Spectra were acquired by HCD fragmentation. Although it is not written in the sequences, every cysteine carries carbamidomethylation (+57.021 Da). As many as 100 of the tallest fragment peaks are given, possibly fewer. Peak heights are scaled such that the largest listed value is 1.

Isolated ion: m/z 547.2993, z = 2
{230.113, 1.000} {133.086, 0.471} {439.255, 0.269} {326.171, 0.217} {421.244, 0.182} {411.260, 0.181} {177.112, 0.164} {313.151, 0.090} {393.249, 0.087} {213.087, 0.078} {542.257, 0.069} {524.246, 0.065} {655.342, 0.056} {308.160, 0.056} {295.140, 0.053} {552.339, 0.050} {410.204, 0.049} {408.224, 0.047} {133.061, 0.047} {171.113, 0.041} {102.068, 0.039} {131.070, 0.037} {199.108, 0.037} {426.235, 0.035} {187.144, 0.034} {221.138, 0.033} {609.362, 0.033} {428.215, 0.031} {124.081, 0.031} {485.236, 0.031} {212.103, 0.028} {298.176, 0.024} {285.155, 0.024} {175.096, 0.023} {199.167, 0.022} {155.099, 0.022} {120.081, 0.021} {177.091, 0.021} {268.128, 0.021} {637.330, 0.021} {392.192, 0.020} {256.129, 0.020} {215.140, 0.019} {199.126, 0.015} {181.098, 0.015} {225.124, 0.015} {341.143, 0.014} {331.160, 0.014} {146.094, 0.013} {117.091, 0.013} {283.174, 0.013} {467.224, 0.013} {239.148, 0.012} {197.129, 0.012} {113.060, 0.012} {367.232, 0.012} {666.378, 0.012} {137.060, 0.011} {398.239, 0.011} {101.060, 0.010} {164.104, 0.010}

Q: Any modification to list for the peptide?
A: Yes, this peptide carries cyclisation to pyroglutamate on the N-terminus.

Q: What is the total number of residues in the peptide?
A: 11 residues in total.

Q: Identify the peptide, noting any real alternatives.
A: (-17.03)-QLTLLGGPTPN 0.99

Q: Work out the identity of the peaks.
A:
mz,ion
230.113,y2
439.255,b4
326.171,b3
421.244,b4-18
411.260,a4
313.151,y3-18
213.087,y2-17
542.257,y6
524.246,y6-18
655.342,y7
308.160,b3-18
552.339,b5
410.204,y4-18
133.061,y1
171.113,int(LG)
199.108,int(PT)
187.144,int(LT-28)
609.362,b6
428.215,y4
485.236,y5
212.103,y2-18
298.176,a3
637.330,y7-18
256.129,int(GPT)
215.140,int(LT)
181.098,int(PT-18)
225.124,b2
331.160,y3
467.224,y5-18
197.129,a2
666.378,b7

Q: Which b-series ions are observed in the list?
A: b2, b3, b4, b5, b6 and b7.